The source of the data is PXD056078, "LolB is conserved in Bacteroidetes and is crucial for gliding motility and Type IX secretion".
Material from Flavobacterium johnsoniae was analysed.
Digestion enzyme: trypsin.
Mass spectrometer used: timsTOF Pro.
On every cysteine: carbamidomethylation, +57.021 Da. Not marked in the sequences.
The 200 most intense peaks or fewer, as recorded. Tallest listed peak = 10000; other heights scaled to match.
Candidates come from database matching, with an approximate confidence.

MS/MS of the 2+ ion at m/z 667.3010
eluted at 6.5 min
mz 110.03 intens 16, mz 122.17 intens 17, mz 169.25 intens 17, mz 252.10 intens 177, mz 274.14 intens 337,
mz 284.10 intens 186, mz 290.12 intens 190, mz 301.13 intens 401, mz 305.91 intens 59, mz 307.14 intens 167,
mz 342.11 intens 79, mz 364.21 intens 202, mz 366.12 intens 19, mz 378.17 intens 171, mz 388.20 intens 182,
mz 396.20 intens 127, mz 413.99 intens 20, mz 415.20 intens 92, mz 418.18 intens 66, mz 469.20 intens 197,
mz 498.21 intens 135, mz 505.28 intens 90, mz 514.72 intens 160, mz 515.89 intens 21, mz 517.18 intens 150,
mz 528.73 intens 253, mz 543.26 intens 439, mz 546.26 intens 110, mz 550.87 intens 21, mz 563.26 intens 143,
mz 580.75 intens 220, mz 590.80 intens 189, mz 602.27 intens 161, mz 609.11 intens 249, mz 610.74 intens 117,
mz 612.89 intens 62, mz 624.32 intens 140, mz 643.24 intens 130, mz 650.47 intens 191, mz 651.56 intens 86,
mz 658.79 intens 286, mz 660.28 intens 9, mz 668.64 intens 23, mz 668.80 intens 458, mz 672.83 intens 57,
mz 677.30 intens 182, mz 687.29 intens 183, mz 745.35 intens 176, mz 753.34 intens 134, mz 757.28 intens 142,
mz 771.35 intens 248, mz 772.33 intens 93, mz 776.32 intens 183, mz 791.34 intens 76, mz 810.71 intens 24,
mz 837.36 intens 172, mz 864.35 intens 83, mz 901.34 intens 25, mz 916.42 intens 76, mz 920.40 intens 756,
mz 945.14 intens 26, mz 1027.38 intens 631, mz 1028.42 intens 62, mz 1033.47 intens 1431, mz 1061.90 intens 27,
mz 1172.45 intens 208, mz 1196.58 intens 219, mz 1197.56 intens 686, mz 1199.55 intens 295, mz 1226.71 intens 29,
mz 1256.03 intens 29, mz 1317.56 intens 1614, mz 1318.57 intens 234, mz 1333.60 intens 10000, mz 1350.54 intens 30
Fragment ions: 563.26 y4, 677.30 y5, 791.34 y6, 920.40 y7, 1033.47 y8, 301.13 b2, 543.26 b4, 771.35 b6, 290.12 y2-NH3, 418.18 y3-NH3, 660.28 y5-NH3, 396.20 b3-H2O, 753.34 b6-H2O, 658.79 precursor-NH3(2+), 1333.60 precursor
Likeliest peptide: HYIENNQQCK
Probability: 99%
Close rivals: -
Chemical formula: C55H84N18O19S
Theoretical neutral mass: 1332.5881 Da
Precursor error: -0.5 ppm
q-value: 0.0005